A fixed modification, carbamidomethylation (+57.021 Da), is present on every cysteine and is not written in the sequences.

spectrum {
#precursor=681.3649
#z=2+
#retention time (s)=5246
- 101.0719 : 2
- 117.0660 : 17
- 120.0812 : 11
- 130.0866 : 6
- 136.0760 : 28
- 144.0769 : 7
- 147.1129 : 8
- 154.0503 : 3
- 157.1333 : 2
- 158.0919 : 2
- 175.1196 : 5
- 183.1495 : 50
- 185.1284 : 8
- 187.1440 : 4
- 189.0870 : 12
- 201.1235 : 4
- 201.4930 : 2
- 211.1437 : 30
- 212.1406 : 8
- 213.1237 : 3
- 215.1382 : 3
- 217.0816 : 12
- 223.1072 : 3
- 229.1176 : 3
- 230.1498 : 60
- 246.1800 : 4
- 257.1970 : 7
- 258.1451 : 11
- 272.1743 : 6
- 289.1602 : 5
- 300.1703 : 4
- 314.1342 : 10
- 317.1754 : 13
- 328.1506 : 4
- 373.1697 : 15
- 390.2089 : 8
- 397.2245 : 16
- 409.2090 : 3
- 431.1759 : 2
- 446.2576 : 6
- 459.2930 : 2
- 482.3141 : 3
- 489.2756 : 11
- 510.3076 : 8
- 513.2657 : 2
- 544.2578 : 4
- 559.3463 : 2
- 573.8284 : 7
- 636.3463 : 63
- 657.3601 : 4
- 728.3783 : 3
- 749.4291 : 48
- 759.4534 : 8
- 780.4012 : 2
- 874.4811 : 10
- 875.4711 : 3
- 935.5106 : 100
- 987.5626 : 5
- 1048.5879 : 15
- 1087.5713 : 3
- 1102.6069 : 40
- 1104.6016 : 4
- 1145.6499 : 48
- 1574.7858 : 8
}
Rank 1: SEPIWLFVTGGR (99%)
Chemical formula: C64H96N16O17
Precursor error: +1.0 ppm
Share of listed intensity explained: 60%
Backbone bonds with an ion: 9 of 11
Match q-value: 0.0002
Fragment annotation: 120.0812 is immonium F, 158.0919 is y1-17, 175.1196 is y1, 183.1495 is internal PI-28, 189.0870 is a2, 201.1235 is internal VT, 211.1437 is internal PI, 217.0816 is b2, 258.1451 is internal VTG, 272.1743 is internal IW-28, 289.1602 is y3, 300.1703 is internal IW, 314.1342 is b3, 390.2089 is y4, 397.2245 is internal PIW, 409.2090 is b4-18, 489.2756 is y5, 510.3076 is internal PIWL, 636.3463 is y6, 749.4291 is y7, 935.5106 is y8, 1048.5879 is y9, 1145.6499 is y10

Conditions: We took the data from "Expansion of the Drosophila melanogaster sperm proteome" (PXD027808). The biological source of the sample is Drosophila melanogaster. Sample details: strain: w1118; material: sperm from seminal vesicles; time: 7 days old; medium: cornmeal medium. enzyme=trypsin. The instrument used was Q Exactive.